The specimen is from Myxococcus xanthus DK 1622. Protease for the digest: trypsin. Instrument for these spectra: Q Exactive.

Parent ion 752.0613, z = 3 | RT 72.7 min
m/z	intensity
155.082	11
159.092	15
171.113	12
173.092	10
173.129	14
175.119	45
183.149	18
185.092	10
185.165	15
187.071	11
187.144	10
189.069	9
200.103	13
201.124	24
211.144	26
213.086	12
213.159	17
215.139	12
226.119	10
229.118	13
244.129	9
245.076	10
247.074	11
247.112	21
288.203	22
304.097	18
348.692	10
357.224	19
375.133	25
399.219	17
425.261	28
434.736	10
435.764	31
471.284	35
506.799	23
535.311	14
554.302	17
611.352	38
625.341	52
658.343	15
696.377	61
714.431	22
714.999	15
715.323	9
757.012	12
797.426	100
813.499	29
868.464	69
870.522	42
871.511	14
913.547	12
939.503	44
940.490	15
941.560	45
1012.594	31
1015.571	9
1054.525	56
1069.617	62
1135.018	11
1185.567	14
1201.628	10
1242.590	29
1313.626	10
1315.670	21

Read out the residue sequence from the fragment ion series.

The neutral mass calculated from the precursor m/z 752.0613 and charge 3+ is 2253.162 Da.

y series, read from the C-terminus, beginning at water plus a proton (19.018):
y1 175.119: +156.101 = R
y2 288.203: +113.084 = L/I
y3 425.261: +137.058 = H
y4 554.302: +129.041 = E
y5 625.341: +71.039 = A
y6 696.377: +71.036 = A
y7 797.426: +101.049 = T
y8 868.464: +71.038 = A
y9 939.503: +71.039 = A
y10 1054.525: +115.022 = D
y11 1185.567: +131.042 = M
y12 1242.590: +57.023 = G
y13 1313.626: +71.036 = A
Subtracting the last y ion from MH+: 940.54 = a gap of unknown composition

Reading from the N-terminal end, the b series starts at a proton (1.007):
b2 201.124: +200.117 = perhaps L/I + S, or T + V (order unknown)
b3 357.224: +156.100 = R
b? 714.431: +357.207 = a gap of unknown composition
b? 813.499: +99.068 = V
b? 870.522: +57.023 = G
b? 941.560: +71.038 = A
b? 1012.594: +71.034 = A
b? 1069.617: +57.023 = G

These singly charged ions give only part of the sequence: {200.117}R{357.207}VGAAGMDAATAAEHLR. Each L may be isoleucine.

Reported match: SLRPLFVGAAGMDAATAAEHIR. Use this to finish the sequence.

SL accounts for the 200.117 gap (calc. 200.116).
PLF accounts for the 357.207 gap (calc. 357.205).
The whole peptide comes to 2253.169 Da, against 2253.162 measured.

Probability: 0.99
Ions assigned: AT-H2O internal (155.082), AT internal (173.092), a2 (173.129), y1 (175.119), PL-CO internal (183.149), DA internal (187.071), GM internal (189.069), GAA internal (200.103), b2 (201.124), PL internal (211.144), AAT-H2O internal (226.119), AAT internal (244.129), MD internal (247.074), y2 (288.203), GMD internal (304.097), y6(2+) (348.692), b3 (357.224), AGMD internal (375.133), y7(2+) (399.219), y3 (425.261), y8(2+) (434.736), b8(2+) (435.764), b9(2+) (471.284), b10(2+) (506.799), b11(2+) (535.311), y4 (554.302), y5 (625.341), b13(2+) (658.343), y6 (696.377), b6 (714.431), y7 (797.426), b7 (813.499), y8 (868.464), b8 (870.522), y9 (939.503), b9 (941.560), b10 (1012.594), y10 (1054.525), b11 (1069.617), y11 (1185.567), y12 (1242.590), y13 (1313.626)